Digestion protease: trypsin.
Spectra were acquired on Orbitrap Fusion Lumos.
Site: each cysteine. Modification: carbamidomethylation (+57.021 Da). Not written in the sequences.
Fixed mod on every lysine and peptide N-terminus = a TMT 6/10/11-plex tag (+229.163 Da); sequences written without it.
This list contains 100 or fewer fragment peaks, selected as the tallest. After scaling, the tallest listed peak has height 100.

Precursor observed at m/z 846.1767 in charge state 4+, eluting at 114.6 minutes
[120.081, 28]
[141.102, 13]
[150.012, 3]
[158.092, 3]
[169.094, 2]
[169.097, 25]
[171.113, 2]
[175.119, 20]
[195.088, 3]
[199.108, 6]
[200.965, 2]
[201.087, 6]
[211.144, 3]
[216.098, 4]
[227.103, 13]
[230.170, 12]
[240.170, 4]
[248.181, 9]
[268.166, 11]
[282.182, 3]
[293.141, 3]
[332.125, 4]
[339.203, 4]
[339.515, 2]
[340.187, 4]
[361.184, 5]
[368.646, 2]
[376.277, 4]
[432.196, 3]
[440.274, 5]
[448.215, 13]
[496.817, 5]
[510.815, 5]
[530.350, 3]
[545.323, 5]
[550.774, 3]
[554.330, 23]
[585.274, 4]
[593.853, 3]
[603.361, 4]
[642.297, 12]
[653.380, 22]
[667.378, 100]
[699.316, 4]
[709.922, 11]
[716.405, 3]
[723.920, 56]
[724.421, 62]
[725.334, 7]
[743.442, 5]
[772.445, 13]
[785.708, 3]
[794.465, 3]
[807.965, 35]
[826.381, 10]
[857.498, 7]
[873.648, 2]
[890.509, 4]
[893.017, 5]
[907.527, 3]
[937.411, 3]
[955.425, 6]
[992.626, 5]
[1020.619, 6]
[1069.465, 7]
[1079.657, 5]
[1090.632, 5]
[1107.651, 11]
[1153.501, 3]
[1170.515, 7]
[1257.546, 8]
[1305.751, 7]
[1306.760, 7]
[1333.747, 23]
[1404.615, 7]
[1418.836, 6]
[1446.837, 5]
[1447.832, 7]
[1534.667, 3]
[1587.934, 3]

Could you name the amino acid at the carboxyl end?
The residue is arginine (R).

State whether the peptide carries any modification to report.
Reportable modification: yes; oxidation on M22.

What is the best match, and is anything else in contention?
1. FRLNFLSPELPAVAEFSTNETM[+15.9949]GHSADR - 99%

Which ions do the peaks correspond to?
120.081 -> imm F, 141.102 -> internal-PA-CO, 158.092 -> y1-NH3, 169.097 -> internal-PA, 171.113 -> internal-AV, 175.119 -> y1, 195.088 -> internal-GH, 199.108 -> internal-PE-CO, 201.087 -> internal-AE, 211.144 -> internal-LP, 216.098 -> y4-NH3^2+, 227.103 -> internal-PE, 230.170 -> cleaved tag, 268.166 -> internal-PAV, 282.182 -> internal-LPA, 293.141 -> y5^2+, 339.203 -> internal-PAVA, 340.187 -> internal-PEL, 361.184 -> y3, 448.215 -> y4, 510.815 -> b6^2+, 545.323 -> b7-H2O^2+, 554.330 -> b7^2+, 585.274 -> y5, 593.853 -> b8-H2O^2+, 642.297 -> y6, 667.378 -> b9^2+, 723.920 -> b10^2+, 724.421 -> b10^2+ 13C, 725.334 -> y7-CH4SO, 743.442 -> b4-NH3, 772.445 -> b11^2+, 807.965 -> b12^2+, 826.381 -> y8-CH4SO, 857.498 -> b13^2+, 890.509 -> b5-NH3, 893.017 -> b14^2+, 907.527 -> b5, 955.425 -> y9-CH4SO, 992.626 -> a6, 1020.619 -> b6, 1069.465 -> y10-CH4SO, 1079.657 -> a7, 1090.632 -> b7-NH3, 1107.651 -> b7, 1170.515 -> y11-CH4SO, 1257.546 -> y12-CH4SO, 1305.751 -> a9, 1306.760 -> a9 13C, 1333.747 -> b9, 1404.615 -> y13-CH4SO, 1418.836 -> a10, 1446.837 -> b10, 1447.832 -> b10 13C

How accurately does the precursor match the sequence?
The calculated m/z is 846.1738, so the error is +3.4 ppm.

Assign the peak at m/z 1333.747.
The ion at m/z 1333.747 is b9, corresponding to the first 9 residues (FRLNFLSPE), charge 1+.

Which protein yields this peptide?
Trifunctional enzyme subunit beta, mitochondrial (Hadhb, Q99JY0), residues 203 to 230.

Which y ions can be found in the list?
y1, y3, y4, y5 and y6.